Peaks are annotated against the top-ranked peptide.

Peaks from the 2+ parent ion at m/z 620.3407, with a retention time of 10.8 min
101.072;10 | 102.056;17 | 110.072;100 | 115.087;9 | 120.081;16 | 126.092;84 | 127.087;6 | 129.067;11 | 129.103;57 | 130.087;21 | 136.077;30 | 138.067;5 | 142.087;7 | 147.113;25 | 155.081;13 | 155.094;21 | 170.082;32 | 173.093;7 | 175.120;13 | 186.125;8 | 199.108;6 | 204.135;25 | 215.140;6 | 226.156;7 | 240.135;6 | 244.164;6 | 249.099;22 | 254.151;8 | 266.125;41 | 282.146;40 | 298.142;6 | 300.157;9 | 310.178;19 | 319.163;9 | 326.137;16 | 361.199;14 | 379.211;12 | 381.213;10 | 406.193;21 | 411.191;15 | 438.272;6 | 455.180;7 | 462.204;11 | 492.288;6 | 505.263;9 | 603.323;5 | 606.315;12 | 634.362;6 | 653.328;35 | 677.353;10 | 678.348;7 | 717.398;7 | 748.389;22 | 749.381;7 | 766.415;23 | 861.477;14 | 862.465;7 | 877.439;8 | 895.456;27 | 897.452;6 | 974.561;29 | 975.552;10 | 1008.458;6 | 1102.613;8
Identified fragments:
147.113,y1 +K
204.135,y2 +G
319.163,y3 +D
406.193,y4 +S
505.263,y5 +V
606.315,y6 +T
677.353,y7 +A
748.389,y8 +A
861.477,y9 +I
974.561,y10 +L
1102.613,y11 +Q
266.125,b2 +HQ
379.211,b3 +L
492.288,b4 +I
634.362,b6 +AA
129.103,y1-18
130.087,y1-17
186.125,y2-18
249.099,b2-17
361.199,b3-18
717.398,b7-18
101.072,imm Q
110.072,imm H
678.348,y7 isotope
749.381,y8 isotope
975.552,y10 isotope
Interpretation: HQLIAATVSDGK
Chance of being right: 99%
Modified residues: none
Chemical formula: C53H90N16O18
Calculated mass: 1238.6619 Da
Error: +4.0 ppm
Intensity explained: 47%
Cleavages seen: 11 of 11
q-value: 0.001
Observed mass: 1238.667 Da

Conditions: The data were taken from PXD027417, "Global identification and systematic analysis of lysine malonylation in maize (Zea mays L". Organism(s): Zea mays. The sample: strain: Qingnong-11; material: young leaves; time: four-leaf stage; setting: greenhouse, 25 °C; extract: anti-malonyllysine antibody enrichment of tryptic peptides. Enzyme used for proteolysis: trypsin. Recorded with HCD fragmentation (instrument: Q Exactive Plus).